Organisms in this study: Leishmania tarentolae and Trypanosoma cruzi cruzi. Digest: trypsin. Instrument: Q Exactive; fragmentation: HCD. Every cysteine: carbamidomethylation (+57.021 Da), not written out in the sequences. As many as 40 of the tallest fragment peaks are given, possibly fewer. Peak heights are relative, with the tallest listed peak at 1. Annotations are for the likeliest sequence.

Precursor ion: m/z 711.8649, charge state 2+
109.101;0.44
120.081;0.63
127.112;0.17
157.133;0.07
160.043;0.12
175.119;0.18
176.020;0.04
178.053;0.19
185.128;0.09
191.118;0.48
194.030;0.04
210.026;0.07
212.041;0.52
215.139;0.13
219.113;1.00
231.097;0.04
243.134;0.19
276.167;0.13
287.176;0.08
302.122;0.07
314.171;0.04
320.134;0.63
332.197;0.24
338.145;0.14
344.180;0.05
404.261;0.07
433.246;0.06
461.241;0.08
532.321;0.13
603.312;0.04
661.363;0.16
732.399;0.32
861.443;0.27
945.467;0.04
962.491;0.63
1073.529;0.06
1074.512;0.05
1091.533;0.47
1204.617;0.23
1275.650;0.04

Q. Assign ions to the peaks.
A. 120.081: Imm-F; 157.133: internal AL-CO; 175.119: y1+; 185.128: internal AL; 191.118: a2+; 215.139: internal LE-CO; 219.113: b2+; 231.097: internal ET; 243.134: internal LE; 276.167: y2+; 314.171: internal ALE; 332.197: b3+; 344.180: internal LET; 404.261: y3+; 433.246: a4+; 461.241: b4+; 532.321: y4+; 661.363: y5+; 732.399: y6+; 861.443: y7+; 945.467: y8-NH3+; 962.491: y8+; 1073.529: y9-H2O+; 1074.512: y9-NH3+; 1091.533: y9+; 1204.617: y10+; 1275.650: y11+

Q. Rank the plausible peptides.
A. FALETEAEQKTR
P(correct): 0.99